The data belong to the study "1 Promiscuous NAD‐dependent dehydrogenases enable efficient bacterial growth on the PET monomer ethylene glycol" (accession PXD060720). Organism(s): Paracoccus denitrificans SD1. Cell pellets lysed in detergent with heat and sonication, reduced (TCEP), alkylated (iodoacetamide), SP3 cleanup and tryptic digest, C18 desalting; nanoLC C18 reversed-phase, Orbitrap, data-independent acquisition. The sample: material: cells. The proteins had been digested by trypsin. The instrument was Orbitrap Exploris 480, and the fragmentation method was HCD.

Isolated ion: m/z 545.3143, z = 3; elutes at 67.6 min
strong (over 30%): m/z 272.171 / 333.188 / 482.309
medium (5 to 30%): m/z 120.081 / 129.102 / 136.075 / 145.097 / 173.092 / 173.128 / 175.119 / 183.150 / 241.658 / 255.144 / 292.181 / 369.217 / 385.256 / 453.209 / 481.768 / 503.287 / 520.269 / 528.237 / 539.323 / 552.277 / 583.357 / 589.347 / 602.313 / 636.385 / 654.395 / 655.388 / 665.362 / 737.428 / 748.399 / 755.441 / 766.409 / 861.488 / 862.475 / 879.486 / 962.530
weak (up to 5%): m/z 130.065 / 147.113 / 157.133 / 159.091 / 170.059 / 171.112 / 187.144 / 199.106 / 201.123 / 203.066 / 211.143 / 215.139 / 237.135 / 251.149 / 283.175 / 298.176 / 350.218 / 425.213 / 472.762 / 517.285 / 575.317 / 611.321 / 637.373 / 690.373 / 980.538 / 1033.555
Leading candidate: SDIHVLTLTATPIPR, probability 0.99
Calculated mass: 1632.9199 Da
Cleavages seen: 12 of 14
Species: Paracoccus denitrificans
Precursor neutral mass: 1632.921 Da
Peak labels: y1 = 175.12 | y2 = 272.17 | y3 = 385.26 | y4 = 482.31 | y4++ = 241.66 | y5 = 583.36 | y5++ = 292.18 | y6 = 654.40 | y7 = 755.44 | b2 = 203.07 | b4 = 453.21 | b5 = 552.28 | b6 = 665.36 | b6++ = 333.19 | b7 = 766.41 | b8 = 879.49 | b9 = 980.54 | y2-NH3 = 255.14 | y5-H2O++ = 283.18 | y6-H2O = 636.39 | y6-NH3 = 637.37 | y7-H2O = 737.43 | y7-H2O++ = 369.22 | b7-H2O = 748.40 | b8-H2O = 861.49 | b9-H2O = 962.53 | b9-H2O++ = 481.77 | b10-H2O++ = 517.29 | a4 = 425.21 | TA-CO internal = 145.10 | TP-CO internal = 171.11 | TA internal = 173.09 | PI-CO internal = 183.15 | LT-CO internal = 187.14 | TP internal = 199.11 | PI internal = 211.14 | LT internal = 215.14 | HV internal = 237.14 | IH internal = 251.15 | IHV internal = 350.22